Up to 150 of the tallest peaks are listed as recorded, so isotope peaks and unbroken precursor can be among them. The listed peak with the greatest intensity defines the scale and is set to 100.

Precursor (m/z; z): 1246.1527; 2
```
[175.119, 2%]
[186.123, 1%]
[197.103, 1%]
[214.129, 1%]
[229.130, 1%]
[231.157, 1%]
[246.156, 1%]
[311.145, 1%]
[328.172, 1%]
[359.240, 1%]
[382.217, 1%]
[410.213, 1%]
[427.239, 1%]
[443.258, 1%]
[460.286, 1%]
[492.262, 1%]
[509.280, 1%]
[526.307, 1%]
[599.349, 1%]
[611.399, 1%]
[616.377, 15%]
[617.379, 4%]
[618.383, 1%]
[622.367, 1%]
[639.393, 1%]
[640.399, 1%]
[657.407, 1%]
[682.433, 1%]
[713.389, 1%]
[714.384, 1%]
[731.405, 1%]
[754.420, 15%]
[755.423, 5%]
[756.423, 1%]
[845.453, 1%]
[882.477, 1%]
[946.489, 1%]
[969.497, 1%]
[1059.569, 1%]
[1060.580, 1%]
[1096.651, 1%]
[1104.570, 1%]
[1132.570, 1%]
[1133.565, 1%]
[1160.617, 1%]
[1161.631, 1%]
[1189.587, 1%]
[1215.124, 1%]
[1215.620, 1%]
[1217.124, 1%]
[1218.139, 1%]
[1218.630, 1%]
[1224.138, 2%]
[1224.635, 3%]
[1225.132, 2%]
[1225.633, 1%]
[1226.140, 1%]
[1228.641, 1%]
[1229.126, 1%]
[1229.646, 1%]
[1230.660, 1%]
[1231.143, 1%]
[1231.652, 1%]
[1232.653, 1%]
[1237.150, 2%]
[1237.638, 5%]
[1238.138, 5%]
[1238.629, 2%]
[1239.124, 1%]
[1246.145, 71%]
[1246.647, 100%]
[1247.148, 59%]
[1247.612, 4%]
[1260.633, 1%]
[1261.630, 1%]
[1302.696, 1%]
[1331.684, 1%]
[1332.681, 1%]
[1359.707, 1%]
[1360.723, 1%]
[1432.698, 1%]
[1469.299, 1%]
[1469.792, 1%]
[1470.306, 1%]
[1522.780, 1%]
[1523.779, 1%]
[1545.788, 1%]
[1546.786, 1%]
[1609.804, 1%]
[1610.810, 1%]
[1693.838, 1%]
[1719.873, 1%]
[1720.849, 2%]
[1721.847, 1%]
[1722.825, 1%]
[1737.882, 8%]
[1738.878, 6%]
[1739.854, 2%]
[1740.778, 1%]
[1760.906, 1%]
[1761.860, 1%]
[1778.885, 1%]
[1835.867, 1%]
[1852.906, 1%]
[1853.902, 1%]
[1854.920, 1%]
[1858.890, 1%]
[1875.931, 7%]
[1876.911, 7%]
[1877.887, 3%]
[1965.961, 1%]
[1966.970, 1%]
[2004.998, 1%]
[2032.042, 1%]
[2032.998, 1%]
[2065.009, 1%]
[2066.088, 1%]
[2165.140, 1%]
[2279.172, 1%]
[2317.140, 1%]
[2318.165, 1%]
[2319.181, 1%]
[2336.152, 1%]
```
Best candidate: GRNVVIDQSYGAATITNDGVTIAR
Posterior probability: 0.99
Mass error: +3.3 ppm
Neutral mass: 2490.291 Da
Stretches of unproven order: G1-R2, G19-V20
Identified fragments: 175.12 = y1, 246.16 = y2, 359.24 = y3, 460.29 = y4, 616.38 = y6, 731.41 = y7, 845.45 = y8, 946.49 = y9, 1059.57 = y10, 1160.62 = y11, 1231.65 = y12, 1302.70 = y13, 1359.71 = y14, 1522.78 = y15, 1609.80 = y16, 1737.88 = y17, 1852.91 = y18, 1965.96 = y19, 2065.01 = y20, 214.13 = b2, 328.17 = b3, 427.24 = b4, 526.31 = b5, 639.39 = b6, 754.42 = b7, 882.48 = b8, 969.50 = b9, 1132.57 = b10, 1189.59 = b11, 1260.63 = b12, 1331.68 = b13, 1432.70 = b14, 1545.79 = b15, 1760.91 = b17, 1875.93 = b18, 2032.04 = b20, 2317.14 = b23, 229.13 = y2-NH3, 443.26 = y4-NH3, 599.35 = y6-NH3, 713.39 = y7-H2O, 714.38 = y7-NH3, 1719.87 = y17-H2O, 1720.85 = y17-NH3, 1835.87 = y18-NH3, 197.10 = b2-NH3, 311.15 = b3-NH3, 410.21 = b4-NH3, 509.28 = b5-NH3, 622.37 = b6-NH3, 1858.89 = b18-NH3, 611.40 = a6, 1104.57 = a10, 1237.15 = precursor-H2O²⁺, 1237.64 = precursor-NH3²⁺, 1246.15 = precursor²⁺, 617.38 = y6 M+1, 618.38 = y6 M+2, 640.40 = b6 M+1, 755.42 = b7 M+1, 756.42 = b7 M+2, 1060.58 = y10 M+1, 1133.57 = b10 M+1, 1232.65 = y12 M+1, 1238.14 = precursor-NH3²⁺ M+1, 1246.65 = precursor²⁺ M+1, 1247.15 = precursor²⁺ M+2, 1261.63 = b12 M+1, 1332.68 = b13 M+1, 1523.78 = y15 M+1, 1610.81 = y16 M+1, 1721.85 = y17-NH3 M+1, 1738.88 = y17 M+1, 1853.90 = y18 M+1, 1854.92 = y18 M+2, 1966.97 = y19 M+1

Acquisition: Biological source: Frankia alni ACN14a. Sample details: strain: ACN14a. Cleavage enzyme: trypsin. The mass spectrometer used for acquisition was Q Exactive.